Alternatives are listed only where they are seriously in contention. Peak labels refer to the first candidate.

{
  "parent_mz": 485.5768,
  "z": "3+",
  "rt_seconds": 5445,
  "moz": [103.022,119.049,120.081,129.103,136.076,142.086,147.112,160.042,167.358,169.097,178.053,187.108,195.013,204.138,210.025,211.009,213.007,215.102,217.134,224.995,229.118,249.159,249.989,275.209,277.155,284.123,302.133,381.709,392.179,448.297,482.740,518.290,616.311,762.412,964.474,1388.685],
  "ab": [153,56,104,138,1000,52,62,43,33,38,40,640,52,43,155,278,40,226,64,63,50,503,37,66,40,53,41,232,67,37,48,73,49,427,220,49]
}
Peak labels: y1+ at 147.112, y2+ at 275.209, y4+ at 518.290, y6+ at 762.412, y6++ at 381.709, y8+ at 964.474, y8++ at 482.740, b2+ at 277.155, b3+ at 392.179, y1-H2O+ at 129.103, a2+ at 249.159, VS-H2O internal at 169.097, VS internal at 187.108, DV internal at 215.102, ID internal at 229.118, DVS-H2O internal at 284.123, DVS internal at 302.133, PFNEK internal at 616.311, immonium F at 120.081, immonium Y at 136.076
Best candidate: YIDVSDPFNEKK (almost certain, 99%)
Modified residues: none; Matched intensity: 77%; Cleavages seen: 7 of 11

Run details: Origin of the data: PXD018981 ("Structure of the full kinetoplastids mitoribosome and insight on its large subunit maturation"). Species in the dataset: Leishmania tarentolae and Trypanosoma cruzi cruzi. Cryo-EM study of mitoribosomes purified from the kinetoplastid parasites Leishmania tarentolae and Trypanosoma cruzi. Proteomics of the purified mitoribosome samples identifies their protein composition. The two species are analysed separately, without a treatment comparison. Proteolysis: trypsin. Spectra were acquired on Q Exactive.